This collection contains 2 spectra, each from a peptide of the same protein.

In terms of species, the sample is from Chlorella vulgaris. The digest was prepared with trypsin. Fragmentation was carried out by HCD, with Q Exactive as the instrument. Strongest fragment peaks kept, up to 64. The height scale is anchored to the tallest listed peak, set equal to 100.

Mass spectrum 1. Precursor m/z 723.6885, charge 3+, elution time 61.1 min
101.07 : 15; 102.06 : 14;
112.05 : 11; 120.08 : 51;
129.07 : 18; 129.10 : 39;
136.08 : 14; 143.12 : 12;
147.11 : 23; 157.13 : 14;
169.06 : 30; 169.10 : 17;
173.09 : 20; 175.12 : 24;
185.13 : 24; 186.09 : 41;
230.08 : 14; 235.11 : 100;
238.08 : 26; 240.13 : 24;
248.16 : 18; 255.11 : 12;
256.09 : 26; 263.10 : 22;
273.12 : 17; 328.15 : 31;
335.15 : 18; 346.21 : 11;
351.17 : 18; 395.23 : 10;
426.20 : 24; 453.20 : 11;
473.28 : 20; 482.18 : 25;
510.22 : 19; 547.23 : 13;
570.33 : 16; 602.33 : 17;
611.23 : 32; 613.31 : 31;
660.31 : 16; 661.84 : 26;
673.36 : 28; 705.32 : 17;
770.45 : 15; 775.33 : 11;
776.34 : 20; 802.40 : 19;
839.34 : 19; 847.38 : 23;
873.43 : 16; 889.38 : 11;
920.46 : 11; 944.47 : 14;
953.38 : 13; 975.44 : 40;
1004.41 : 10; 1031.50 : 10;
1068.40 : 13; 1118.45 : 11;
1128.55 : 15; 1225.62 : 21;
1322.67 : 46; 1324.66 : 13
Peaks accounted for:
- 175.12: y1
- 473.28: y4
- 602.33: y5
- 673.36: y6
- 802.40: y7
- 873.43: y8
- 944.47: y9
- 1031.50: y10
- 1128.55: y11
- 1225.62: y12
- 613.31: y12++
- 1322.67: y13
- 661.84: y13++
- 920.46: y17++
- 186.09: b2
- 273.12: b3
- 847.38: b8
- 169.06: b2-NH3
- 255.11: b3-H2O
- 256.09: b3-NH3
- 101.07: immonium Q
- 102.06: immonium E
- 136.08: immonium Y
Sequences that fit:
  GQSGPYEKPPPSAAEAEGLQR, 99%

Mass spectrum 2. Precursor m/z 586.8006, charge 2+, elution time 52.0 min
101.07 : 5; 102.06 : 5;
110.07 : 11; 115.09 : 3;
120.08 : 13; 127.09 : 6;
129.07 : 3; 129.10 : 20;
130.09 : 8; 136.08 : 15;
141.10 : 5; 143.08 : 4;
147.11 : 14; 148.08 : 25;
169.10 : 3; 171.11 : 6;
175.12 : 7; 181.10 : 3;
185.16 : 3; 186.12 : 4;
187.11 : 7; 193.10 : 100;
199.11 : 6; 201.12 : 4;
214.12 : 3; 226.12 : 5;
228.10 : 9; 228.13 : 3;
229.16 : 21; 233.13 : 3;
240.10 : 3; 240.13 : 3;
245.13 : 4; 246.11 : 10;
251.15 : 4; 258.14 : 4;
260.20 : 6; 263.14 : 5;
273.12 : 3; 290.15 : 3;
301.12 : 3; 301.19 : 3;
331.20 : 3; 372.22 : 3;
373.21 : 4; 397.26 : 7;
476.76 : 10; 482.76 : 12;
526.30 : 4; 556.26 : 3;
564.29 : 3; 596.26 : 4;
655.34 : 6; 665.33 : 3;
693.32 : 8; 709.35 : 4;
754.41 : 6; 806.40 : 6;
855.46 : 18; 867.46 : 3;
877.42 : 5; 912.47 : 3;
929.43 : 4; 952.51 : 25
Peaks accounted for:
- 147.11: y1
- 260.20: y2
- 397.26: y3
- 526.30: y4
- 655.34: y5
- 754.41: y6
- 855.46: y7
- 952.51: y8
- 476.76: y8++
- 129.10: y1-H2O
- 130.09: y1-NH3
- 193.10: a1
- 290.15: a2
- 171.11: PT-CO internal
- 181.10: PT-H2O internal
- 199.11: PT internal
- 201.12: TV internal
- 251.15: HL internal
- 556.26: PTVEE internal
- 693.32: PTVEEH internal
- 102.06: immonium E
- 110.07: immonium H
- 136.08: immonium Y
Sequences that fit:
  [Carbamidomethyl]-YPTVEEHLK, 85%

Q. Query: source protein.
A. Uncharacterized protein (D9Q98_003956, A0A9D4YXY1).

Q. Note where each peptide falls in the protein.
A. GQSGPYEKPPPSAAEAEGLQR (43-63), YPTVEEHLK (97-105).

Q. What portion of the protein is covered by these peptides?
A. 22% coverage, from 30 of 138 residues.